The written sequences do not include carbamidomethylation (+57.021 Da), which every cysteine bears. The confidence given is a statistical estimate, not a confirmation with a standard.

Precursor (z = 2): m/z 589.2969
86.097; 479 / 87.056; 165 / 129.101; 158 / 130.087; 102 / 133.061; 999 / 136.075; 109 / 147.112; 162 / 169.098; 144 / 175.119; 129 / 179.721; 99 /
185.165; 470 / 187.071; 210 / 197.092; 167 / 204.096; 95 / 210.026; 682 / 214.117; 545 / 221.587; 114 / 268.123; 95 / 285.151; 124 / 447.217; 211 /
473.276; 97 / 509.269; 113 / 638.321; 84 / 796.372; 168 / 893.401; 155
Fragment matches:
ion	m/z
immonium N	87.056
y1-18	129.101
y1-17	130.087
y1	147.112
b2-17	197.092
b2	214.117
b3-17	268.123
b3	285.151
y8^2	447.217
y4	509.269
y5	638.321
y7	796.372
Best hit: VNAPSAENTFK (firm)
Molecular formula: C51H80N14O18
Precursor mass error: +1.5 ppm
Matched intensity: 36%
Bond coverage: 6 of 10
Source protein: ATP-dependent Clp protease, ATP-binding subunit (clpL, A0A0H2ZMB9)
Measured neutral mass: 1176.579 Da
Order taken from the database: V1-N2, S5-A6, N8-F10

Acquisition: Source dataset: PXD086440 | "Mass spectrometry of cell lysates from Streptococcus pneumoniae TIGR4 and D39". The study's record names Streptococcus pneumoniae TIGR4 and Streptococcus pneumoniae D39. Filtered lysates separated on Superdex 75 SEC; fractions 4-5 concentrated (10 kDa cutoff), run on 12% SDS-PAGE, Coomassie-stained bands excised and trypsin-digested; LC-MS/MS on Q Exactive HF. The sample was digested using trypsin. Source instrument: Q Exactive HF.